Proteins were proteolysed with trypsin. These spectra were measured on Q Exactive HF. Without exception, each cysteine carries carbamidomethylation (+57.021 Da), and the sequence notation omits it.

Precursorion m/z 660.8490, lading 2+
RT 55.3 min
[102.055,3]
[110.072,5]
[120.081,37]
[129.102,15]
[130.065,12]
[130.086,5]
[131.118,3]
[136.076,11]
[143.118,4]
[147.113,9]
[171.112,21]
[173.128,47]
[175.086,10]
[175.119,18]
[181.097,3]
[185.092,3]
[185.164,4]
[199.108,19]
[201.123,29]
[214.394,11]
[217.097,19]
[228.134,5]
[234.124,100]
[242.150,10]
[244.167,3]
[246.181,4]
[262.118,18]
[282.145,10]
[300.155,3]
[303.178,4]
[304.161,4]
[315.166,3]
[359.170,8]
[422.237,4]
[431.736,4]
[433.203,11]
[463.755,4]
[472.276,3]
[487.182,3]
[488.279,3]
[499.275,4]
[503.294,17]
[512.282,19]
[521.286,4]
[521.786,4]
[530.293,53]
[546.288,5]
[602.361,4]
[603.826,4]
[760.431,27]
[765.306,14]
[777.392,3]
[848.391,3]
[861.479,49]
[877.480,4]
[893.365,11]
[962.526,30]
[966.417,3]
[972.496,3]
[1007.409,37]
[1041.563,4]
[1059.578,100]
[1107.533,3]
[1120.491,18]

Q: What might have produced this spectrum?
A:
- NFPTTTGVSLQR (prob. 99%)

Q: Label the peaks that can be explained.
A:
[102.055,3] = ?
[110.072,5] = ?
[120.081,37] = immonium F
[129.102,15] = ?
[130.065,12] = ?
[130.086,5] = ?
[131.118,3] = ?
[136.076,11] = ?
[143.118,4] = ?
[147.113,9] = ?
[171.112,21] = int(PT-CO)
[173.128,47] = int(SL-CO)
[175.086,10] = ?
[175.119,18] = y1
[181.097,3] = int(PT-H2O)
[185.092,3] = ?
[185.164,4] = ?
[199.108,19] = int(PT)
[201.123,29] = int(SL)
[214.394,11] = ?
[217.097,19] = ?
[228.134,5] = ?
[234.124,100] = a2
[242.150,10] = int(LQ)
[244.167,3] = ?
[246.181,4] = ?
[262.118,18] = b2
[282.145,10] = int(PTT-H2O)
[300.155,3] = int(PTT)
[303.178,4] = y2
[304.161,4] = ?
[315.166,3] = ?
[359.170,8] = b3
[422.237,4] = y8-H2O 2+
[431.736,4] = ?
[433.203,11] = ?
[463.755,4] = ?
[472.276,3] = ?
[487.182,3] = ?
[488.279,3] = ?
[499.275,4] = ?
[503.294,17] = y4
[512.282,19] = ?
[521.286,4] = y10-H2O 2+
[521.786,4] = y10-H2O 2+ 13C
[530.293,53] = y10 2+
[546.288,5] = ?
[602.361,4] = y5
[603.826,4] = y11 2+
[760.431,27] = y7
[765.306,14] = ?
[777.392,3] = ?
[848.391,3] = ?
[861.479,49] = y8
[877.480,4] = ?
[893.365,11] = ?
[962.526,30] = y9
[966.417,3] = ?
[972.496,3] = ?
[1007.409,37] = ?
[1041.563,4] = y10-H2O
[1059.578,100] = y10
[1107.533,3] = ?
[1120.491,18] = ?

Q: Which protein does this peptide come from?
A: Rho GTPase-activating protein 21 (Arhgap21, Q6DFV3), residues 592 to 603.

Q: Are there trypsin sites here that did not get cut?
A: None present.

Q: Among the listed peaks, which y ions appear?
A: y1, y2, y4, y5, y7, y8, y9, y10 and y11.

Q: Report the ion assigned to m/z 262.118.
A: The m/z 262.118 peak is b2, meaning the first 2 residues (NF), charge 1+.